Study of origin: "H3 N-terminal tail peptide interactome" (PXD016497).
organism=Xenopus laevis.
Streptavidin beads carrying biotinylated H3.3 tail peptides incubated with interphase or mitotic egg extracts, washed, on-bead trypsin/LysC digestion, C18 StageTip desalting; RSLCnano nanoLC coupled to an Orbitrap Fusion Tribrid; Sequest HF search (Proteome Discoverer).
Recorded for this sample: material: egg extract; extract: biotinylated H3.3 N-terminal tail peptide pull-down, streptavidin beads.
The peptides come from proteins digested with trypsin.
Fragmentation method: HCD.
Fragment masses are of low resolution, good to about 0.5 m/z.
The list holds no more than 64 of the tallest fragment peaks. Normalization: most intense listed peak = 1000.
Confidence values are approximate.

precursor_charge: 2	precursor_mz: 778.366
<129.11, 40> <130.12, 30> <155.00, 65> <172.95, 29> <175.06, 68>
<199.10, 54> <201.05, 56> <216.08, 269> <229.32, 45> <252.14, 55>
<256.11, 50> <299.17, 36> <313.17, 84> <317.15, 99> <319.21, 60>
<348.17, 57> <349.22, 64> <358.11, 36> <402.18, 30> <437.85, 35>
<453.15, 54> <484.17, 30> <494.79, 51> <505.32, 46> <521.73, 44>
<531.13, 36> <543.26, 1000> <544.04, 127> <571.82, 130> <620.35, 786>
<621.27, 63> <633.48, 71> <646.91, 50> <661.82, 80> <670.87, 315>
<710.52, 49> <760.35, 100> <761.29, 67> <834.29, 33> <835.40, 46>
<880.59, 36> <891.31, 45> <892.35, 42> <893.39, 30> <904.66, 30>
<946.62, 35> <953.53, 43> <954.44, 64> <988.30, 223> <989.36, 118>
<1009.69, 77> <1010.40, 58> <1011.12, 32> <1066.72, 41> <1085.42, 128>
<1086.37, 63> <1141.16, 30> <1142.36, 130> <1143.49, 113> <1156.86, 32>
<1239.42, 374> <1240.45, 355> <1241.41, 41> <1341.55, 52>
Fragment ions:
175.06,y1
319.21,y3
505.32,y4
834.29,y7
891.31,y8
988.30,y9
494.79,y9 2+
1085.42,y10
543.26,y10 2+
1142.36,y11
571.82,y11 2+
1239.42,y12
620.35,y12 2+
670.87,y13 2+
216.08,b2
317.15,b3
661.82,y13-H2O 2+
199.10,b2-NH3
299.17,b3-H2O
453.15,b5-H2O
989.36,y9 isotope
1086.37,y10 isotope
1143.49,y11 isotope
1240.45,y12 isotope
Possible sequences: {"SQTPGPPGSNQWGSR": "99%"}
Chemical formula: C65H98N22O23
Explained intensity: 70%
Cleavages seen: 10 of 14